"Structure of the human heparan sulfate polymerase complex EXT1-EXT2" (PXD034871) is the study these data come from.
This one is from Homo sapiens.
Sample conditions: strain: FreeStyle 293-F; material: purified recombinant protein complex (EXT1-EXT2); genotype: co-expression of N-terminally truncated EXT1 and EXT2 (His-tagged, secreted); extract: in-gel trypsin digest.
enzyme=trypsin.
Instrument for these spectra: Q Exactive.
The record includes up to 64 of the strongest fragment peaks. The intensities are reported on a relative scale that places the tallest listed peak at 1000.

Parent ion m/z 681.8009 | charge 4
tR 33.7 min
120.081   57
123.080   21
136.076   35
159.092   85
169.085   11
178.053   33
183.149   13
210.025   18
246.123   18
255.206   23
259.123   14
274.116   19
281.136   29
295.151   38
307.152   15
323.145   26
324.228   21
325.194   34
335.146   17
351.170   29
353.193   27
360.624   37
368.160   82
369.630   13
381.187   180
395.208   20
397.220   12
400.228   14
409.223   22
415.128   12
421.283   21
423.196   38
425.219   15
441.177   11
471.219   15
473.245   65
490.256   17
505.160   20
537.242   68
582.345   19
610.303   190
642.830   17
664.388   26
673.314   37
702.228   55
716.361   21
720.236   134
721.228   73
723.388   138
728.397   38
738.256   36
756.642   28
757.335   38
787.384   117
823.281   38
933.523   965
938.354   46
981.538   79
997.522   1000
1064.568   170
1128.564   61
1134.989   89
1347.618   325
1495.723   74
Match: QSC[+57.0215]M[+15.9949]NTFASWFGYMPLIHSQM[+15.9949]R (0.90)
Molecular formula: C119H174N32O34S4
Error: -0.3 ppm
Share of listed intensity explained: 68%
Bond coverage: 6 of 21
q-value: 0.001
Organism: Homo sapiens
Observed mass: 2723.174 Da
Peak labels:
- 120.081: imm F
- 136.076: imm Y
- 159.092: imm W
- 324.228: int PLI
- 368.160: int FGY
- 473.245: y4-64
- 490.256: y8-18^2
- 505.160: b4-18
- 537.242: y4
- 610.303: y5-64
- 720.236: b6-18
- 721.228: b6-17
- 723.388: y6-64
- 738.256: b6
- 787.384: y6
- 933.523: y8-64
- 938.354: b8-18
- 997.522: y8
- 1064.568: y9-64
- 1128.564: y9
- 1495.723: y12